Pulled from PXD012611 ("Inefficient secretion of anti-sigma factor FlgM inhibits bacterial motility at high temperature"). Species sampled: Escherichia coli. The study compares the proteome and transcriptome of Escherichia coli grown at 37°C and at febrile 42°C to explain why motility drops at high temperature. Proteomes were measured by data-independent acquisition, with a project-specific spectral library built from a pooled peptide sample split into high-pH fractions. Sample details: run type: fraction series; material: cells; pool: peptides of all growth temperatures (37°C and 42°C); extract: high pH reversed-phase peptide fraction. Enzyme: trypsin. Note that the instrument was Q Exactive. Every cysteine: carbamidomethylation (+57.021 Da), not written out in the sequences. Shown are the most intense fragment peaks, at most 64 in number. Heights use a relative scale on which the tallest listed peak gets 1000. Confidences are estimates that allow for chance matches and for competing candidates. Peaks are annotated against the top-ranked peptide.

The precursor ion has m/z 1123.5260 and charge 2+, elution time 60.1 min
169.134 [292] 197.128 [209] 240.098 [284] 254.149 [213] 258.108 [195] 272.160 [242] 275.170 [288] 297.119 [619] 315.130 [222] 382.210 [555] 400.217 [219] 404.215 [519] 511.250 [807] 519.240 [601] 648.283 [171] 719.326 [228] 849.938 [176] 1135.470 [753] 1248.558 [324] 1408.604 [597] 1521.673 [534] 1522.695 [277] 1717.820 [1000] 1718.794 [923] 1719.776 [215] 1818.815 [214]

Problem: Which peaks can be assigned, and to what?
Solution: 275.170: y3 | 404.215: y4 | 519.240: y5 | 648.283: y6 | 719.326: y7 | 1135.470: y11 | 1248.558: y12 | 1408.604: y13 | 1521.673: y14 | 1717.820: y16 | 1818.815: y17 | 258.108: b2 | 315.130: b3 | 240.098: b2-18 | 297.119: b3-18 | 511.250: b5-18 | 169.134: int(PV-28) | 197.128: int(PV) | 254.149: int(GLT-18) | 272.160: int(GLT) | 400.217: int(QGLT)

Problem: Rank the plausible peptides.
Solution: {"EQGLTPVLCIGETEAEN[+0.9840]EAGK": "99%"}

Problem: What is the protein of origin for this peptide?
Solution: Triosephosphate isomerase (tpiA, P0A860), residues 118 to 138.

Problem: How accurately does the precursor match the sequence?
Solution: -2.0 ppm, based on a calculated m/z of 1123.5283.